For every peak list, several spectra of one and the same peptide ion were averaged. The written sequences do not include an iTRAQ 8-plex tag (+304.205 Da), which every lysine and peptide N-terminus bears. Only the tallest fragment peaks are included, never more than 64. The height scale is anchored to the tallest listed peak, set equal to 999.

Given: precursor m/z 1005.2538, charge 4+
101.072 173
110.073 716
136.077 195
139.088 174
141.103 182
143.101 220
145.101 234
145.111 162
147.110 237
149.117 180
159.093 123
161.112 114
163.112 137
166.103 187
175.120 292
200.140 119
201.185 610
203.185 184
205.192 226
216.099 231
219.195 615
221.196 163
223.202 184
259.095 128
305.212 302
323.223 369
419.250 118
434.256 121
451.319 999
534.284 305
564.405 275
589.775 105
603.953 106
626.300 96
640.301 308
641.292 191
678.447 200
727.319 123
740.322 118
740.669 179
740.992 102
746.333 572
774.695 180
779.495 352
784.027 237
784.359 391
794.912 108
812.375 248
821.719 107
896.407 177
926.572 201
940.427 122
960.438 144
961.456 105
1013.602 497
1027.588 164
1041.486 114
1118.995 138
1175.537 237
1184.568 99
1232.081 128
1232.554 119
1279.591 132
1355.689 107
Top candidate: NDYDQTHTPMFHQMEGLIVDTNISFTNLK [0.99]
Modified residues: only the fixed ones
Elemental formula: C163[13C]14H273N45[15N]2O55S2
Explained intensity: 55%
Backbone bonds with an ion: 18 of 28
Protein match: Phenylalanine--tRNA ligase alpha subunit (pheS, P08312)
Residues: 196-224
Species: Escherichia coli
Matched peaks:
| m/z | ion |
|---|---|
| 101.072 | imm Q |
| 110.073 | imm H |
| 136.077 | imm Y |
| 216.099 | TN internal |
| 305.212 | whole tag |
| 451.319 | y1 |
| 534.284 | b2 |
| 564.405 | y2 |
| 589.775 | b7^2 |
| 640.301 | b8^2 |
| 641.292 | PMFHQ internal |
| 678.447 | y3 |
| 727.319 | b15^3 |
| 746.333 | b16^3 |
| 779.495 | y4 |
| 784.027 | b17^3 |
| 784.359 | b17^3 iso1 |
| 812.375 | b4 |
| 821.719 | b18^3 |
| 896.407 | b12^2 |
| 926.572 | y5 |
| 940.427 | b5 |
| 960.438 | b13^2 |
| 1013.602 | y6 |
| 1041.486 | b6 |
| 1118.995 | b16^2 |
| 1175.537 | b17^2 |
| 1232.081 | b18^2 |
| 1279.591 | b8 |

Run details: Biological source: Escherichia coli. Fragmentation was carried out by HCD.